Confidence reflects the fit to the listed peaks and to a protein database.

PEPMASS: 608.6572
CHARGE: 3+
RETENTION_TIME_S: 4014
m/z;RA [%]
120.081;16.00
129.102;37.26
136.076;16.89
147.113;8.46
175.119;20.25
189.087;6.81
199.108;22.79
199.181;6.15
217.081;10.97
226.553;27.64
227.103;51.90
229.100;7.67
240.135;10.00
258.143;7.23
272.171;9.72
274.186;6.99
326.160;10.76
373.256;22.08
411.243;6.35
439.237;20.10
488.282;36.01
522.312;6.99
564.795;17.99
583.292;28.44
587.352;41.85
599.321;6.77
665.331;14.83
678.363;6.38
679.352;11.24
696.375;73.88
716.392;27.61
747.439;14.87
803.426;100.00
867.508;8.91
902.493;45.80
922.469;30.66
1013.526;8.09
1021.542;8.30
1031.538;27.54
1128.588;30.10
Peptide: KEPPMLPEVSEVDVVR
Conf.: high
Monoisotopic mass: 1822.9499 Da | Share of listed intensity explained: 80% | Cleavages seen: 12 of 15 | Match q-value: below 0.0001 | From protein: Probable glycine dehydrogenase (decarboxylating) subunit 2 (gcvPB, H9UCE6) | Taxon: Fervidobacterium pennivorans | Observed mass: 1822.950 Da
Marked peaks:
175.12: y1
189.09: internal SE-CO
199.11: internal EP-CO
217.08: internal SE
227.10: internal EP
229.10: internal PM
240.14: b2-H2O
258.14: b2
274.19: y2
373.26: y3
439.24: internal PPML
488.28: y4
564.80: y10++
583.29: b5
587.35: y5
665.33: internal PPMLPE
678.36: b6-H2O
679.35: b6-NH3
696.38: b6
716.39: y6
803.43: y7
902.49: y8
922.47: b8
1013.53: y9-H2O
1021.54: b9
1031.54: y9
1128.59: y10

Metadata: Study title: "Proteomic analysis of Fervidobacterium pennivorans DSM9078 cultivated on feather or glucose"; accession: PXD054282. The sample analysed here came from Fervidobacterium pennivorans DSM 9078. Conditions of this sample: strain: DSM 9078; genome: CP003260. Peptides were generated by digestion with trypsin. Measured on Orbitrap Exploris 480.